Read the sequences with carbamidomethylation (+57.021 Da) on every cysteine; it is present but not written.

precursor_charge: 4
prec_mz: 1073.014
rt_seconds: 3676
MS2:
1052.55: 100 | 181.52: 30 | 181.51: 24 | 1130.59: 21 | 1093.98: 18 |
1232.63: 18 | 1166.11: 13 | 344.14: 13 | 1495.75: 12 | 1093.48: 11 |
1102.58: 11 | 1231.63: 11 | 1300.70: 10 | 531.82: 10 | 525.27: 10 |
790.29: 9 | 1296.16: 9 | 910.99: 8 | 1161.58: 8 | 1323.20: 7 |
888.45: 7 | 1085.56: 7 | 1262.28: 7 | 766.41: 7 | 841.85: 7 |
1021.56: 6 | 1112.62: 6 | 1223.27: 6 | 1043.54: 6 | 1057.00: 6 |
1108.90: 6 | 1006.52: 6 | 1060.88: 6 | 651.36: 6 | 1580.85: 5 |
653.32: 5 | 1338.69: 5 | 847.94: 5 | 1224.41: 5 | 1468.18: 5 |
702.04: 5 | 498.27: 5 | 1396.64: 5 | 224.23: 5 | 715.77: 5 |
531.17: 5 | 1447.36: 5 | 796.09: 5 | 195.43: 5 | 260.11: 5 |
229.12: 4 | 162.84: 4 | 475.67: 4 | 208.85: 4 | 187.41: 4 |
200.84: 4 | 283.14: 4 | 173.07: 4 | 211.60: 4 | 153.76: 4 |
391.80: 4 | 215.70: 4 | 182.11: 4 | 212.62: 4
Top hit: LDDYDNACAAYDKAIQMAGVPGEPVFHLNYAILQYQSK
Estimated confidence: 90%
Also possible: nothing close
Mods: only the fixed ones
Formula: C192H286N48O60S2
Theoretical neutral mass: 4288.0245 Da
Explained intensity: 48%
Bond coverage: 14 of 37
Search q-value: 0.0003
Protein match: Uncharacterized protein (CHLRE_12g548650v5, A8IYF1)
Residues: 327-364
Species: Chlamydomonas reinhardtii
Observed mass: 4288.027 Da
Ions assigned:
- 1052.55: y18 2+
- 1130.59: y20 2+
- 1093.98: b20 2+ iso1
- 1166.11: y21 2+
- 344.14: b3
- 1093.48: b20 2+
- 1231.63: y22 2+
- 525.27: y4
- 790.29: b7-NH3
- 910.99: y15 2+
- 1161.58: y31 3+
- 766.41: y6
- 841.85: b15-NH3 2+
- 1223.27: y33 3+
- 1043.54: y18-H2O 2+
- 1006.52: y27 3+
- 1060.88: y28 3+
- 653.32: y5
- 702.04: y18 3+
- 260.11: internal QM
- 229.12: b2

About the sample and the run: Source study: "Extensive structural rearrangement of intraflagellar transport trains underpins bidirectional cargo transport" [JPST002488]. This one is from Chlamydomonas reinhardtii. Conditions of this sample: strain: CC-4422 (dhc1b-3, mt+); genotype: dhc1b-3 temperature-sensitive dynein-2 heavy chain mutant; material: cilia; treatment: 34 °C for 10 hours, in situ DSSO cross-linking; medium: Tris-acetate-phosphate (TAP); extract: DSSO cross-linked peptides, size exclusion chromatography fraction; fraction: SEC B2. Enzyme: trypsin. The mass spectrometer used for acquisition was Orbitrap Eclipse.